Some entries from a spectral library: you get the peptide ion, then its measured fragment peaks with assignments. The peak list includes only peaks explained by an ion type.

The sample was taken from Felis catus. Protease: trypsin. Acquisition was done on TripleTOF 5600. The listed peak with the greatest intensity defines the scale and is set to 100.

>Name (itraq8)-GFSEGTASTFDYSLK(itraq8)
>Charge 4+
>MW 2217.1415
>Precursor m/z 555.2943
#mz	I [%]	annotation
136.08	83	imm(Y)
305.21	28	cleaved tag
362.23	92	b1
451.32	100	y1
481.31	28	a2
568.35	9	a3
596.33	34	b3
651.44	14	y3
707.38	20	b4-H2O
725.38	18	b4
782.40	14	b5
883.44	14	b6
1023.51	11	b8-H2O
Certainty: 99%

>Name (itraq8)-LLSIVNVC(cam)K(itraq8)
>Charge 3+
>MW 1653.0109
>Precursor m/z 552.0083
#mz	I [%]	annotation
305.21	82	cleaved tag
418.30	100	b1
531.38	38	b2
600.41	82	b3-H2O
611.35	66	y2
618.40	56	b3
710.42	13	y3
731.49	32	b4
807.43	17	y4-NH3
944.61	30	b6
Certainty: 99%

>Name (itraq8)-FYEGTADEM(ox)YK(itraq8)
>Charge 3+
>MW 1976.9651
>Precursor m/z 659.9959
#mz	I [%]	annotation
136.08	60	imm(Y)
305.21	36	cleaved tag
451.32	100	y1
452.28	76	b1
587.35	27	a2
614.39	42	y2
615.34	37	b2
801.41	23	b4
902.45	14	b5
973.50	12	b6
1088.54	20	b7
1217.55	16	b8
Certainty: 99%